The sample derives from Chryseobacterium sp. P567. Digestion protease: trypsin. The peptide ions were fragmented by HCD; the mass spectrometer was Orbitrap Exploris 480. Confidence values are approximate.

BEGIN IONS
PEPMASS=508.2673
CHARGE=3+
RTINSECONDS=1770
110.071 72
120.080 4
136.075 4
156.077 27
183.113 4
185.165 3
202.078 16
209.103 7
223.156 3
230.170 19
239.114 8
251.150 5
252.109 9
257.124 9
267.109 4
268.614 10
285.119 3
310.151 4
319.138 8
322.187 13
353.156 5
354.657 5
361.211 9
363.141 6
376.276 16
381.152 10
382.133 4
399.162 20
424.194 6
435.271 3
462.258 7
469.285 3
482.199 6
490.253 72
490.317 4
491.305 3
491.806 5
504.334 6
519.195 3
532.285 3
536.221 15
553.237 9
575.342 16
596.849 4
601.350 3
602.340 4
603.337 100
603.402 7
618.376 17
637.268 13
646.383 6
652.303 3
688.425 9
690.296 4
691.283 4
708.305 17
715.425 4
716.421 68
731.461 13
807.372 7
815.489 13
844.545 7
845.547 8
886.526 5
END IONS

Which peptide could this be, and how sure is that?
[TMT6plex]-MELLVATHNEH, high, 99%

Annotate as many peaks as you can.
603.337 b3; 110.071 imm. H; 490.253 b2; 716.421 b4; 156.077 y1; 399.162 y3; 230.170 whole tag; 708.305 y6; 575.342 a3; 536.221 y4; 815.489 b5; 637.268 y5; 268.614 y4^2; 381.152 y3-H2O; 688.425 a4; 361.211 b1; 252.109 HN internal; 239.114 TH internal; 319.138 y5^2; 462.258 a2; 807.372 y7; 482.199 THNE internal; 424.194 ATHN internal; 886.526 b6; 354.657 y6^2; 353.156 THN internal; 310.151 ATH internal; 267.109 y2-H2O; 691.283 y6-NH3; 690.296 y6-H2O; 382.133 y3-NH3; 285.119 y2; 519.195 y4-NH3

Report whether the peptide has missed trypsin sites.
No, none.

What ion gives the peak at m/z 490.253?
m/z 490.253 is b2: the first 2 residues (ME), charge 1+.

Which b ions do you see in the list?
b1, b2, b3, b4, b5 and b6.

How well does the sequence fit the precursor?
The calculated m/z equals 508.2677; accordingly, the error equals -0.8 ppm.